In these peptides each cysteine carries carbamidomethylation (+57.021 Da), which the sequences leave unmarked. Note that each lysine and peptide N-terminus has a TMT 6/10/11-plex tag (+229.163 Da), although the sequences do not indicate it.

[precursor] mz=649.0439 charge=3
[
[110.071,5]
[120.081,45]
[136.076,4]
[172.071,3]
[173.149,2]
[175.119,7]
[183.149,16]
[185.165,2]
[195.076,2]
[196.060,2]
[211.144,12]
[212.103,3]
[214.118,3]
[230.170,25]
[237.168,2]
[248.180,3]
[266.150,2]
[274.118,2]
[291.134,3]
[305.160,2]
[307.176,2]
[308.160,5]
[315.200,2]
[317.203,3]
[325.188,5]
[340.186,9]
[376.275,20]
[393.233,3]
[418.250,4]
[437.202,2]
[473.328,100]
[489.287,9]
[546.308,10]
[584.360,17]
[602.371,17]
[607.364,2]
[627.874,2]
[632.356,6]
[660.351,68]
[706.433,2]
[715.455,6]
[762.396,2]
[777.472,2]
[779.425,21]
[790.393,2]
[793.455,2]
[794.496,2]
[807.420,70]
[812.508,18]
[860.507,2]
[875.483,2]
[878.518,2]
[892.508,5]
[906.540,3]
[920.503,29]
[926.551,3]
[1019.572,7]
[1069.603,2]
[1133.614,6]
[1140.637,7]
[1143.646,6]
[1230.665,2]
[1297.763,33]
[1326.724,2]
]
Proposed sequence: STAGNFLVNPLEPK
Probability correct: 99%
Modified residues: only the fixed ones
Share of listed intensity explained: 83%
Bonds covered: 13 of 13
From protein: SRSF protein kinase 1 (SRPK1, Q96SB4)
Protein's organism: Homo sapiens
Labelled peaks:
120.081 imm(F)
172.071 int. GN
183.149 int. PL-CO
211.144 int. PL
212.103 int. NP
214.118 int. VN
230.170 whole tag
237.168 y2 2+
317.203 b1
325.188 int. NPL
340.186 int. PLE
376.275 y1
418.250 b2
473.328 y2
489.287 b3
546.308 b4
584.360 y3-H2O
602.371 y3
632.356 a5
660.351 b5
715.455 y4
779.425 a6
790.393 b6-NH3
794.496 y5-H2O
807.420 b6
812.508 y5
892.508 a7
920.503 b7
926.551 y6
1019.572 b8
1133.614 b9
1230.665 b10
1326.724 b11-NH3

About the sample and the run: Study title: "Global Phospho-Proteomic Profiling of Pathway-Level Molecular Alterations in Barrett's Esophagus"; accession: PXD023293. Taxon: Homo sapiens. The sample: material: esophageal biopsy; multiplexed: Barrett's esophagus, paired adjacent normal and non-Barrett's control biopsies. Proteins were proteolysed with trypsin. MS/MS acquired on Q Exactive HF-X. The software merged each recognised isotope cluster into one peak at charge 1.